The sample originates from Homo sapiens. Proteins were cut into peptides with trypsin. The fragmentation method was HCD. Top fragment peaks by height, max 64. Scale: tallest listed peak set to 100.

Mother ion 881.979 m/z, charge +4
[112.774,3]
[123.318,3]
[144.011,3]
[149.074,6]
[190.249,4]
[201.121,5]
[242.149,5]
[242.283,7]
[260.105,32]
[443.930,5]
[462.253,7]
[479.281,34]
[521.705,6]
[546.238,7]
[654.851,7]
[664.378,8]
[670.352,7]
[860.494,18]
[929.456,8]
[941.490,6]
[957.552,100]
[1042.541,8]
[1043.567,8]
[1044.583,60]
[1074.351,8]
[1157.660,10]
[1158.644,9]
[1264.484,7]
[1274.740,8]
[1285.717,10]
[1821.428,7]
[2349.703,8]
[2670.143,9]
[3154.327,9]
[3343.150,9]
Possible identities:
1. MQPVTIASLQASVLPMVSMVGVQLSPPVTFQLR [90%]
Modified residues: none; Elemental formula: C158H266N40O44S3; Explained intensity: 67%; Cleavages seen: 9 of 32; Protein match: Nucleoplasmin-2 (NPM2, Q86SE8); Taxon: Homo sapiens; Measured neutral mass: 3523.887 Da; Residues the ladder does not order: M1-Q2, P3-I6, A7-L14, P15-V22, P27-V28, T29-R33
Annotation: 664.38: y5 | 860.49: y7 | 957.55: y8 | 479.28: y8++ | 1044.58: y9 | 1157.66: y10 | 1285.72: y11 | 1043.57: y19++ | 260.11: b2 | 670.35: b6 | 201.12: int(VT) | 242.15: int(LQ) | 546.24: int(PMVSM)